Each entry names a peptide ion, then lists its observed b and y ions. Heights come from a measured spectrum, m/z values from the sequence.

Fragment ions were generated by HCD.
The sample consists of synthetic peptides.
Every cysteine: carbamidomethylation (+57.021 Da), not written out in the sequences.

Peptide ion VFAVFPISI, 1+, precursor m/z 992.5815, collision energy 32
-----
Mz 219.134 Int 57 <y2>
Mz 247.144 Int 334 <b2>
Mz 318.181 Int 999 <b3>
Mz 332.218 Int 45 <y3>
Mz 417.250 Int 226 <b4>
Mz 429.271 Int 614 <y4>
Mz 564.318 Int 59 <b5>
Mz 576.339 Int 275 <y5>
Mz 661.371 Int 49 <b6>
-----

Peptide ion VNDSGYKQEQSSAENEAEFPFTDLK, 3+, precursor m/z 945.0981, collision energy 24
-----
Mz 147.113 Int 58 <y1>
Mz 214.119 Int 104 <b2>
Mz 260.197 Int 121 <y2>
Mz 329.146 Int 116 <b3>
Mz 375.224 Int 77 <y3>
Mz 416.178 Int 36 <b4>
Mz 476.271 Int 91 <y4>
Mz 618.778 Int 38 <b11^2>
Mz 636.262 Int 95 <b6>
Mz 697.813 Int 94 <b13^2>
Mz 720.393 Int 999 <y6>
Mz 762.334 Int 137 <b14^2>
Mz 764.357 Int 38 <b7>
Mz 819.356 Int 117 <b15^2>
Mz 867.461 Int 632 <y7>
Mz 883.877 Int 438 <b16^2>
Mz 892.416 Int 81 <b8>
Mz 919.395 Int 138 <b17^2>
Mz 983.917 Int 134 <b18^2>
Mz 996.504 Int 539 <y8>
Mz 1021.458 Int 129 <b9>
Mz 1057.451 Int 87 <b19^2>
Mz 1067.541 Int 699 <y9>
Mz 1149.517 Int 145 <b10>
Mz 1196.583 Int 237 <y10>
Mz 1236.549 Int 78 <b11>
Mz 1253.074 Int 47 <y22^2>
Mz 1310.588 Int 371 <y23^2>
Mz 1323.581 Int 79 <b12>
Mz 1367.609 Int 45 <y24^2>
Mz 1394.618 Int 85 <b13>
Mz 1439.669 Int 125 <y12>
Mz 1510.706 Int 47 <y13>
Mz 1523.661 Int 80 <b14>
-----

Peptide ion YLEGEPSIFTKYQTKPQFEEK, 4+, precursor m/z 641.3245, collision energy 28
-----
Mz 147.113 Int 90 <y1>
Mz 276.155 Int 98 <y2>
Mz 277.155 Int 490 <b2>
Mz 389.193 Int 38 <y6^2>
Mz 406.197 Int 81 <b3>
Mz 503.764 Int 20 <y8^2>
Mz 552.266 Int 30 <y4>
Mz 558.623 Int 47 <y13^3>
Mz 596.317 Int 24 <y14^3>
Mz 625.328 Int 52 <y15^3>
Mz 649.325 Int 65 <y10^2>
Mz 657.679 Int 999 <y16^3>
Mz 680.325 Int 20 <y5>
Mz 713.372 Int 48 <y11^2>
Mz 719.700 Int 219 <y18^3>
Mz 720.033 Int 311 <b18^3>
Mz 762.714 Int 503 <y19^3>
Mz 763.048 Int 680 <b19^3>
Mz 763.896 Int 94 <y12^2>
Mz 777.378 Int 208 <y6>
Mz 800.409 Int 105 <y20^3>
Mz 829.409 Int 27 <b14^2>
Mz 837.430 Int 218 <y13^2>
Mz 889.430 Int 29 <b8>
Mz 893.972 Int 64 <y14^2>
Mz 937.488 Int 69 <y15^2>
Mz 986.015 Int 435 <y16^2>
Mz 1006.520 Int 51 <y8>
Mz 1079.047 Int 67 <y18^2>
Mz 1079.546 Int 51 <b18^2>
-----

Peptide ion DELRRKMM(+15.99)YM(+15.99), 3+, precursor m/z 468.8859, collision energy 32
-----
Mz 166.053 Int 999 <y1>
Mz 245.077 Int 92 <b2>
Mz 329.117 Int 166 <y2>
Mz 335.685 Int 52 <b5^2>
Mz 399.733 Int 107 <b6^2>
Mz 465.253 Int 233 <b7^2>
Mz 514.262 Int 21 <b4>
Mz 538.771 Int 567 <b8^2>
Mz 580.790 Int 51 <y8^2>
Mz 620.302 Int 302 <b9^2>
Mz 670.363 Int 19 <b5>
-----

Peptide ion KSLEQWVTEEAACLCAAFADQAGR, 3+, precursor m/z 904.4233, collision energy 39
-----
Mz 175.119 Int 999 <y1>
Mz 216.134 Int 86 <b2>
Mz 232.140 Int 156 <y2>
Mz 303.178 Int 174 <y3>
Mz 309.154 Int 96 <y6^2>
Mz 329.218 Int 93 <b3>
Mz 431.236 Int 953 <y4>
Mz 458.261 Int 154 <b4>
Mz 546.263 Int 294 <y5>
Mz 551.282 Int 82 <b9^2>
Mz 586.320 Int 144 <b5>
Mz 615.804 Int 89 <b10^2>
Mz 617.300 Int 459 <y6>
Mz 764.369 Int 595 <y7>
Mz 772.399 Int 204 <b6>
Mz 835.406 Int 599 <y8>
Mz 871.467 Int 356 <b7>
Mz 906.443 Int 475 <y9>
Mz 972.515 Int 182 <b8>
Mz 1066.474 Int 514 <y10>
Mz 1101.557 Int 155 <b9>
Mz 1179.557 Int 206 <y11>
Mz 1230.600 Int 119 <b10>
Mz 1339.588 Int 82 <y12>
-----

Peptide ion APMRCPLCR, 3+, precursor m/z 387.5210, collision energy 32
-----
Mz 169.097 Int 22 <b2>
Mz 175.119 Int 195 <y1>
Mz 273.147 Int 18 <y4^2>
Mz 308.638 Int 9 <b5^2>
Mz 335.150 Int 163 <y2>
Mz 353.162 Int 14 <y5^2>
Mz 431.213 Int 157 <y6^2>
Mz 448.234 Int 61 <y3>
Mz 456.239 Int 10 <b4>
Mz 496.733 Int 999 <y7^2>
Mz 545.259 Int 537 <y8^2>
Mz 616.269 Int 10 <b5>
Mz 705.317 Int 109 <y5>
-----

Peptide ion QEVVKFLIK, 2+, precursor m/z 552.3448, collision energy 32
-----
Mz 147.113 Int 999 <y1>
Mz 258.108 Int 405 <b2>
Mz 260.197 Int 471 <y2>
Mz 324.726 Int 24 <y5^2>
Mz 357.177 Int 180 <b3>
Mz 373.281 Int 200 <y3>
Mz 422.750 Int 20 <b7^2>
Mz 423.794 Int 144 <y7^2>
Mz 479.292 Int 96 <b8^2>
Mz 488.315 Int 154 <y8^2>
Mz 520.349 Int 440 <y4>
Mz 584.340 Int 21 <b5>
Mz 648.444 Int 695 <y5>
Mz 731.409 Int 43 <b6>
Mz 747.513 Int 632 <y6>
Mz 844.493 Int 100 <b7>
Mz 846.581 Int 713 <y7>
Mz 957.577 Int 69 <b8>
Mz 975.624 Int 121 <y8>
-----